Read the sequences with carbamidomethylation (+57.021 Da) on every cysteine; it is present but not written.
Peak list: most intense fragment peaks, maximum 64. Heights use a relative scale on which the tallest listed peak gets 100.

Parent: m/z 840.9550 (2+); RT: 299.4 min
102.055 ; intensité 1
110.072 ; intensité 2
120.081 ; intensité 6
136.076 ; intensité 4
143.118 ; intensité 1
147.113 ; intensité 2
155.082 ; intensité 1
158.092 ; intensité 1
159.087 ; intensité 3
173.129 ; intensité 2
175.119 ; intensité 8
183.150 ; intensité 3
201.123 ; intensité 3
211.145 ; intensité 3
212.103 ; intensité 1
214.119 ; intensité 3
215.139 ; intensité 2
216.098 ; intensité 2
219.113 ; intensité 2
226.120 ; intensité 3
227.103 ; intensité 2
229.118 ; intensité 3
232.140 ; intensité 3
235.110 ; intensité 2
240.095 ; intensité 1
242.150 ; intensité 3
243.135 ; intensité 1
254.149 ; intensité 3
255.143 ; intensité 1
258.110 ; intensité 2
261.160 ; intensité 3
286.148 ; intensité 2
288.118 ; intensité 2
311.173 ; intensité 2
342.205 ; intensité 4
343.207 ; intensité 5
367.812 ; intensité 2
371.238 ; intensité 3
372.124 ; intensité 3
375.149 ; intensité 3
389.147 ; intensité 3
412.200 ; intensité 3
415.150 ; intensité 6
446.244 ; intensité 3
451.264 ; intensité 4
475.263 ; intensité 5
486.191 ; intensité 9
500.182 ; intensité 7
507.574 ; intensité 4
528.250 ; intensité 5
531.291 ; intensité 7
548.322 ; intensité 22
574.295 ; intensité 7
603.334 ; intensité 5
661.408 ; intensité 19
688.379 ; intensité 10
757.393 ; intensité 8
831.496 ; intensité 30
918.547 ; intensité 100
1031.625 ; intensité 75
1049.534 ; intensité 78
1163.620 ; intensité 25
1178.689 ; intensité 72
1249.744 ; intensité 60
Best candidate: QSSEAFLSAVLPYLR
Match probability: 99%
Not ruled out: none
PTMs: none | Chemical formula: C77H121N19O23 | Precursor mass error: +4.3 ppm | Share of listed intensity explained: 67% | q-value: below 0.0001 | Order taken from the database: Q1-S2, S3-E4, A9-V10, Y13-L14
Labelled peaks: 102.055: imm(E), 120.081: imm(F), 136.076: imm(Y), 158.092: y1-NH3, 173.129: internal LS-CO, 175.119: y1, 183.150: internal LP-CO, 201.123: internal LS, 211.145: internal LP, 216.098: b2, 219.113: internal AF, 261.160: internal FL, 288.118: internal SEA, 375.149: internal SSEA, 415.150: b4-NH3, 451.264: y3, 486.191: b5-NH3, 531.291: y4-NH3, 548.322: y4, 661.408: y5, 831.496: y7, 918.547: y8, 1031.625: y9, 1178.689: y10, 1249.744: y11

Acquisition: The study's record names Homo sapiens and Toxoplasma gondii RH. Sample details: strain: RH AP2XII-1 mAID / AP2XI-2 mAID; material: infected human foreskin fibroblast cells; genotype: AP2XII-1 and AP2XI-2 conditional double knockdown (auxin-inducible degron); treatment: indole-3-acetic acid (AP2 depletion); time: 48 h; medium: DMEM with 10% fetal bovine serum. Digestion enzyme: trypsin. The experiment used Q Exactive HF as its mass spectrometer.